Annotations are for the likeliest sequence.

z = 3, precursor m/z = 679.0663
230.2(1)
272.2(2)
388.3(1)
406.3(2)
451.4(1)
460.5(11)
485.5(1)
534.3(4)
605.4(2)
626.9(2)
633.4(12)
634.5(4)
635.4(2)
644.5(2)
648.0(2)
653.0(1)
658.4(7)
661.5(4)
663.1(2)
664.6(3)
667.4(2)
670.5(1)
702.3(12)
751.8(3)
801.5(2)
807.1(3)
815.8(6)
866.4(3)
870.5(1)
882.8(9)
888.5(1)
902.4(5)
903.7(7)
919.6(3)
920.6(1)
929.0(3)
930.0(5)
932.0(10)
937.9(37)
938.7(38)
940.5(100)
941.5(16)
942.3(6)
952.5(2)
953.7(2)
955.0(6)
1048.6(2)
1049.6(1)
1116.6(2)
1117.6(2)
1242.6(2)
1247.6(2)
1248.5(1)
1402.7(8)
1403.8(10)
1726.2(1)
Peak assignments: y5 at 919.6, y5 2+ at 460.5, y6 +E at 1048.6, y10 at 1402.7, y10 2+ at 702.3, y11 2+ +V at 751.8, y12 2+ +Q at 815.8, b1 +[+304.2071]-T at 406.3, b2 +Q at 534.3, b3 +V at 633.4, b5 +PA at 801.5, b6 +S at 888.5, b8 +VE at 1116.6, b11 2+ +SQK[+304.2071] at 882.8, y9-H2O 2+ at 644.5, b3 M+1 at 634.5, y5 M+1 at 920.6, y6 M+1 at 1049.6, b8 M+1 at 1117.6
Assignment: [+304.2071]-TQVPASVESQK[+304.2071]PR (99%)
Mods: a TMTpro tag on the N-terminus and a TMTpro tag on K11; Mass error: +2.5 ppm; Explained intensity: 23%; Bond coverage: 8 of 12; Protein match: BBSome complex member BBS4 (Bbs4, Q8C1Z7); Position in protein: 10-22; Organism: Mus musculus; Observed mass: 2034.177 Da; Order not fixed by the main ion series: P4-A5, S9-K11, P12-R13

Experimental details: Organism of origin: Mus musculus. Proteomics part of a multi-omics study of retinal aging across nine genetically diverse mouse strains (C57BL/6J, 129S1/SvImJ, NZO/HlLtJ, WSB/EiJ, CAST/EiJ, PWK/PhJ, NOD/ShiLtJ, A/J, BALB/cJ) at 4, 12 and 18+ months in both sexes. Retinal samples were randomized into TMTpro 16-plex multiplexes with a pooled carrier channel, so each run mixes strains and ages. The sample: material: retina; mixed conditions: nine mouse strains at 4, 12 and 18 months, both sexes, plus pooled carrier channel. Protease: trypsin. Spectra were acquired by CID fragmentation; the instrument was Orbitrap Eclipse. Fragment masses are of low resolution, good to about 0.5 m/z.